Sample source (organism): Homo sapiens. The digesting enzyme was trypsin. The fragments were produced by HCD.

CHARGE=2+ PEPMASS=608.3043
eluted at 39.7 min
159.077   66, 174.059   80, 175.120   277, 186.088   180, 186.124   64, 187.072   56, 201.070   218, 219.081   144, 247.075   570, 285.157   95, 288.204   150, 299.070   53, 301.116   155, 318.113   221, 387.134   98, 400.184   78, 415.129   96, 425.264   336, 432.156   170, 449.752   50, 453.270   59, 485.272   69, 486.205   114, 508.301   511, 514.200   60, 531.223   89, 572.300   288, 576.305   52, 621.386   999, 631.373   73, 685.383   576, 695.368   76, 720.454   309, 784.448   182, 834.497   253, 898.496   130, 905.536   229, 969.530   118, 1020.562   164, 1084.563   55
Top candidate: MDANVLM(ox)HLR
Confidence: firm, 99%
Other candidates: -
PTMs: oxidation on M7; Chemical formula: C50H86N16O15S2; Calculated mass: 1214.5900 Da; Precursor neutral mass: 1214.594 Da
Peak annotations:
159.077   66 [int DA-CO], 174.059   80 [unassigned], 175.120   277 [y1], 186.088   180 [int AN], 186.124   64 [unassigned], 187.072   56 [int DA], 201.070   218 [unassigned], 219.081   144 [a2], 247.075   570 [b2], 285.157   95 [int ANV], 288.204   150 [y2], 299.070   53 [unassigned], 301.116   155 [int DAN], 318.113   221 [b3], 387.134   98 [unassigned], 400.184   78 [int DANV], 415.129   96 [b4-NH3], 425.264   336 [y3], 432.156   170 [b4], 449.752   50 [y7++], 453.270   59 [y8-CH4SO++], 485.272   69 [y8++], 486.205   114 [unassigned], 508.301   511 [y4-CH4SO], 514.200   60 [b5-NH3], 531.223   89 [b5], 572.300   288 [y4], 576.305   52 [p-CH4SO++], 621.386   999 [y5-CH4SO], 631.373   73 [unassigned], 685.383   576 [y5], 695.368   76 [unassigned], 720.454   309 [y6-CH4SO], 784.448   182 [y6], 834.497   253 [y7-CH4SO], 898.496   130 [y7], 905.536   229 [y8-CH4SO], 969.530   118 [y8], 1020.562   164 [y9-CH4SO], 1084.563   55 [y9]